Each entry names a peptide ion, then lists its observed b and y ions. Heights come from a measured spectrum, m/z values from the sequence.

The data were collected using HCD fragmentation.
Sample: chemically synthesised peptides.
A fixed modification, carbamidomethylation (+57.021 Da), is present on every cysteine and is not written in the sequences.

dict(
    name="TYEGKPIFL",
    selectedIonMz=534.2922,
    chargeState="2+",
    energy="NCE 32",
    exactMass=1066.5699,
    mz=[132.10, 265.12, 279.17, 394.16, 489.31, 617.40, 674.42, 789.41, 803.47, 936.48, 966.53],
    intensity=[238, 714, 619, 95, 1000, 95, 428, 143, 667, 48, 48],
    annotation=["y1", "b2", "y2", "b3", "y4", "y5", "y6", "b7", "y7", "b8", "y8"]
)

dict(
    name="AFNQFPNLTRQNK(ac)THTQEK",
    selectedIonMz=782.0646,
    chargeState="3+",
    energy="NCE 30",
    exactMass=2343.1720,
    mz=[147.11, 219.11, 276.16, 333.16, 404.21, 461.21, 505.26, 608.28, 642.32, 706.87, 743.37, 820.43, 868.96, 942.49, 1006.52, 1063.54],
    intensity=[40, 80, 20, 60, 10, 50, 50, 50, 50, 50, 30, 50, 1000, 320, 150, 180],
    annotation=["y1", "b2", "y2", "b3", "y3", "b4", "y4", "b5", "y5", "y11(2+)", "y6", "y13(2+)", "y14(2+)", "y15(2+)", "y16(2+)", "y17(2+)"]
)

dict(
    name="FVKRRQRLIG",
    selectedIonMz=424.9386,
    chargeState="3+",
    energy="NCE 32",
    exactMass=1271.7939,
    mz=[189.12, 247.14, 344.22, 371.74, 449.79, 458.31, 486.30, 513.84, 563.37, 586.37],
    intensity=[214, 357, 214, 286, 143, 214, 428, 1000, 714, 428],
    annotation=["y2", "b2", "b5(2+)", "y6(2+)", "y7(2+)", "y4", "b7(2+)", "y8(2+)", "y9(2+)", "y5"]
)

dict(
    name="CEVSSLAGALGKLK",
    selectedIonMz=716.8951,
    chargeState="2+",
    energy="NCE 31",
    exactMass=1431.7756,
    mz=[147.11, 260.20, 290.08, 388.29, 389.15, 445.31, 476.18, 522.82, 558.40, 563.21, 572.36, 629.43, 636.88, 676.30, 686.46, 747.33, 757.49, 870.58, 957.61, 1044.64, 1143.71, 1173.59, 1272.75, 1286.68],
    intensity=[160, 120, 1000, 30, 470, 160, 80, 20, 100, 30, 70, 40, 30, 10, 350, 10, 480, 210, 300, 770, 380, 30, 10, 40],
    annotation=["y1", "y2", "b2", "y3", "b3", "y4", "b4", "y11(2+)", "y5", "b5", "y12(2+)", "y6", "y13(2+)", "b6", "y7", "b7", "y8", "y9", "y10", "y11", "y12", "b12", "y13", "b13"]
)

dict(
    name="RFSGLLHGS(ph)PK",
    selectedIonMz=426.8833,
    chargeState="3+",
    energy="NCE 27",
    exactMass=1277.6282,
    mz=[147.11, 196.11, 244.17, 303.13, 304.18, 359.67, 391.21, 406.23, 411.16, 434.74, 448.23, 468.19, 518.24, 561.31, 561.77, 605.24, 674.40, 718.33, 811.46],
    intensity=[220, 20, 1000, 450, 10, 120, 20, 240, 20, 160, 490, 160, 130, 960, 10, 320, 870, 60, 30],
    annotation=["y1", "b3(2+)", "y2", "y5(2+)", "b2", "y6(2+)", "b3", "b7(2+)", "y3", "b8(2+)", "b4", "y4", "b9(2+)", "b5", "y10(2+)", "y5", "b6", "y6", "b7"]
)

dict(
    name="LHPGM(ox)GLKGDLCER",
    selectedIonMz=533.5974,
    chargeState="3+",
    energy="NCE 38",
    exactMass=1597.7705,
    mz=[175.12, 251.15, 304.16, 439.21, 464.19, 524.27, 577.28, 597.78, 609.28, 626.29, 674.82, 692.30, 749.32, 877.42, 990.50, 1047.53],
    intensity=[175, 1000, 41, 93, 72, 62, 381, 41, 31, 113, 340, 82, 742, 412, 72, 144],
    annotation=["y1", "b2", "y2", "y7(2+)", "y3", "y9(2+)", "y4", "y10(2+)", "b6", "y11(2+)", "y12(2+)", "y5", "y6", "y7", "y8", "y9"]
)

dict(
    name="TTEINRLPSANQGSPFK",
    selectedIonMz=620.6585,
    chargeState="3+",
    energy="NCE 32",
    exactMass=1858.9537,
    mz=[147.11, 203.10, 294.18, 332.15, 358.19, 389.20, 391.23, 478.27, 516.76, 535.29, 651.35, 663.35, 708.37, 715.37, 764.92, 777.39, 828.46, 829.44, 848.43, 879.96, 935.46, 1012.54, 1032.51, 1083.58, 1145.59],
    intensity=[130, 390, 60, 70, 50, 20, 410, 50, 60, 150, 50, 60, 350, 80, 510, 110, 80, 1000, 90, 160, 80, 20, 200, 20, 20],
    annotation=["y1", "b2", "y2", "b3", "b6(2+)", "y7(2+)", "y3", "y4", "y10(2+)", "y5", "y12(2+)", "y6", "y13(2+)", "b6", "y14(2+)", "y7", "b7", "y15(2+)", "y8", "y16(2+)", "y9", "b9", "y10", "b10", "y11"]
)

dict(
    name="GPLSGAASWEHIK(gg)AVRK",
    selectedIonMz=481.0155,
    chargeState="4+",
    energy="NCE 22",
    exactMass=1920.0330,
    mz=[147.11, 155.08, 268.17, 355.20, 412.22, 427.58, 456.59, 480.27, 503.95, 522.95, 547.83, 551.97, 554.29, 589.66, 640.86, 684.38, 719.90, 755.42, 783.93, 827.44],
    intensity=[100, 530, 220, 120, 90, 140, 200, 270, 180, 390, 320, 1000, 70, 570, 390, 770, 520, 210, 340, 220],
    annotation=["y1", "b2", "b3", "b4", "b5", "y9(3+)", "y10(3+)", "y11(3+)", "y12(3+)", "y13(3+)", "y8(2+)", "y14(3+)", "b7", "y15(3+)", "y9(2+)", "y10(2+)", "y11(2+)", "y12(2+)", "y13(2+)", "y14(2+)"]
)

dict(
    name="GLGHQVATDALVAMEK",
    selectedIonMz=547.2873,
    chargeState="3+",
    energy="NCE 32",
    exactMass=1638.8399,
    mz=[147.11, 171.11, 228.13, 276.16, 289.15, 296.66, 332.18, 345.70, 365.19, 382.71, 407.20, 440.22, 475.74, 478.23, 493.25, 532.28, 574.30, 577.30, 592.32, 663.36, 690.39, 735.37, 761.42, 764.40, 876.45, 879.43, 950.47, 977.50, 1048.53, 1063.55, 1147.60],
    intensity=[120, 100, 20, 220, 40, 20, 50, 30, 70, 50, 300, 190, 110, 790, 150, 10, 20, 1000, 290, 290, 450, 10, 280, 70, 240, 190, 360, 160, 30, 100, 20],
    annotation=["y1", "b2", "b3", "y2", "y5(2+)", "b6(2+)", "b7(2+)", "y6(2+)", "b4", "b8(2+)", "y3", "b9(2+)", "b10(2+)", "y4", "b5", "b11(2+)", "y11(2+)", "y5", "b6", "b7", "y6", "y14(2+)", "y7", "b8", "y8", "b9", "b10", "y9", "y10", "b11", "y11"]
)

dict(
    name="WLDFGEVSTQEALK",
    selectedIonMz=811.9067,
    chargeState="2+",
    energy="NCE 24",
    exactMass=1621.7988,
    mz=[147.11, 260.20, 300.17, 331.23, 415.20, 460.28, 562.27, 588.34, 604.81, 619.29, 662.33, 689.38, 718.87, 748.33, 776.41, 847.40, 875.48, 934.43, 1004.53, 1061.55, 1208.62, 1292.58, 1323.64, 1363.62, 1436.73, 1476.70],
    intensity=[130, 100, 670, 100, 600, 90, 120, 80, 20, 70, 40, 140, 40, 150, 710, 130, 500, 20, 200, 690, 380, 10, 1000, 20, 110, 20],
    annotation=["y1", "y2", "b2", "y3", "b3", "y4", "b4", "y5", "y11(2+)", "b5", "y12(2+)", "y6", "y13(2+)", "b6", "y7", "b7", "y8", "b8", "y9", "y10", "y11", "b11", "y12", "b12", "y13", "b13"]
)

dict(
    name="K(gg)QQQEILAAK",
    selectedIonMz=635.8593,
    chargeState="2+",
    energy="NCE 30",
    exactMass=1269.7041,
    mz=[147.11, 218.15, 289.19, 371.20, 378.69, 402.27, 435.23, 491.77, 499.26, 514.79, 515.36, 527.29, 644.40, 756.36, 772.46, 869.45, 900.51, 982.53, 1028.57, 1053.57, 1124.61],
    intensity=[350, 520, 610, 410, 40, 430, 120, 90, 250, 20, 200, 40, 240, 180, 360, 320, 1000, 190, 310, 190, 120],
    annotation=["y1", "y2", "y3", "b2", "b5(2+)", "y4", "b6(2+)", "b7(2+)", "b3", "y9(2+)", "y5", "b8(2+)", "y6", "b5", "y7", "b6", "y8", "b7", "y9", "b8", "b9"]
)

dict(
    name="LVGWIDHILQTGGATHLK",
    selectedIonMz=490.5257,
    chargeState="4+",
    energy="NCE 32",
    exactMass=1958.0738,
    mz=[147.11, 213.16, 249.66, 260.20, 270.18, 285.17, 313.68, 342.20, 392.72, 397.26, 456.26, 456.75, 467.76, 498.30, 513.29, 569.34, 569.83, 582.98, 626.36, 638.86, 683.38, 695.88, 752.42, 784.43, 821.43, 845.46, 873.97, 912.49, 923.50, 934.51, 1025.57, 1047.60, 1138.66],
    intensity=[140, 540, 40, 160, 60, 40, 130, 190, 170, 200, 10, 10, 30, 260, 10, 150, 10, 10, 550, 100, 1000, 150, 270, 850, 100, 50, 130, 140, 30, 90, 200, 30, 50],
    annotation=["y1", "b2", "y4(2+)", "y2", "b3", "y5(2+)", "y6(2+)", "y7(2+)", "y8(2+)", "y3", "b4", "y9(2+)", "b8(2+)", "y4", "y10(2+)", "y5", "y11(2+)", "y16(3+)", "y6", "b11(2+)", "y7", "y13(2+)", "y14(2+)", "y8", "b7", "y15(2+)", "y16(2+)", "y9", "y17(2+)", "b8", "y10", "b9", "y11"]
)